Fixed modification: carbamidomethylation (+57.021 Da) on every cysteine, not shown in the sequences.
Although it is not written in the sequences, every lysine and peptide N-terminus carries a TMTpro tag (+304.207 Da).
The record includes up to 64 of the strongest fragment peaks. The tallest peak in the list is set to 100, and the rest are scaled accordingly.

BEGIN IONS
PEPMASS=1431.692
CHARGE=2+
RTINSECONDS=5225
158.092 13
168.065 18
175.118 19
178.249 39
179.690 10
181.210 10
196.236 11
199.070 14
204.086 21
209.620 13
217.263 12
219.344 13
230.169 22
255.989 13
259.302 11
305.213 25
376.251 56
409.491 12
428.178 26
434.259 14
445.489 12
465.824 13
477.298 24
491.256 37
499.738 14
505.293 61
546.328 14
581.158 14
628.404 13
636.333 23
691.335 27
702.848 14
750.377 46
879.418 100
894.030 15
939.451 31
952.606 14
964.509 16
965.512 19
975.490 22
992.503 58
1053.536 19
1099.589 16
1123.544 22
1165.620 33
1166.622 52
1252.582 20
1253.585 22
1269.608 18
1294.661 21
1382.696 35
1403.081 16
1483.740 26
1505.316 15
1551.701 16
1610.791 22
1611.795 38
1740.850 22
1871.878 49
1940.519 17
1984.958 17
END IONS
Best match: AEMNELMEQTSEIITFAESGTAR
Match confidence: 99%
Modified residues: only the fixed ones | Molecular formula: C114[13C]7H197N29[15N]2O44S2 | Theoretical neutral mass: 2861.3748 Da | Backbone bonds with an ion: 14 of 22 | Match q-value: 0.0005 | Source protein: Inhibin beta A chain (INHBA, P08476) | Residues: 111-133 | Species: Homo sapiens | Measured neutral mass: 2861.369 Da | Order taken from the database: Q9-S11, T15-F16, A17-E18, S19-A22
Fragment annotation:
175.118  y1
491.256  y5
691.335  y7
939.451  y9
1165.620  y11
1294.661  y12
1610.791  y15
376.251  b1
505.293  b2
636.333  b3
750.377  b4
879.418  b5
992.503  b6
1123.544  b7
1252.582  b8
158.092  y1-NH3
1551.701  b11-NH3
477.298  a2
964.509  a6
305.213  tag ion
1253.585  b8 iso1
1611.795  y15 iso1

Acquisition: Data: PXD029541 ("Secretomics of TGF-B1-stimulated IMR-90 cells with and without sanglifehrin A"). Source species: Homo sapiens. Sample conditions: strain: IMR-90; material: lung fibroblast culture supernatant (secretome); method: TMT multiplexed, Orbitrap Fusion Lumos; extract: tryptic peptides. The digestion used trypsin.